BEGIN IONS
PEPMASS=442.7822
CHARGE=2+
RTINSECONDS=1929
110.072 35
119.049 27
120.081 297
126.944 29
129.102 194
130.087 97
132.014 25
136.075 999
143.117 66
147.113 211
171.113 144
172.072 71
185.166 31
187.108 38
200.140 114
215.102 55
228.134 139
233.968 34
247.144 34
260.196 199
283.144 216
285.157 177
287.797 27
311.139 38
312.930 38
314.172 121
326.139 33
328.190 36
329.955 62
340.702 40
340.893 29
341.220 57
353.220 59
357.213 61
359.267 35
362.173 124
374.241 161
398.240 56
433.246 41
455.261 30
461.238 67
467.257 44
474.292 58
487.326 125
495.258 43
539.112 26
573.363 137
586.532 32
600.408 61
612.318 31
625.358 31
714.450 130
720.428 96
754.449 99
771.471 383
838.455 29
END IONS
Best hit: IGNLLNIK
Estimated probability: 75%
Other possibilities: LGNLNLIK (25%)
More than one peptide fits the precursor and some of the fragments.
Annotated peaks for the first candidate:
y1-H2O+	129.102
y1-NH3+	130.087
a2+	143.117
y1+	147.113
b2+	171.113
y2+	260.196
b3+	285.157
internal NLL	341.220
y3-NH3+	357.213
y3+	374.241
b4+	398.240
internal NLLN	455.261
y4+	487.326
y5+	600.408
b6+	625.358
y6+	714.450
y7-NH3+	754.449
y7+	771.471

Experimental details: Enzyme: trypsin. For these spectra the fragmentation method was HCD.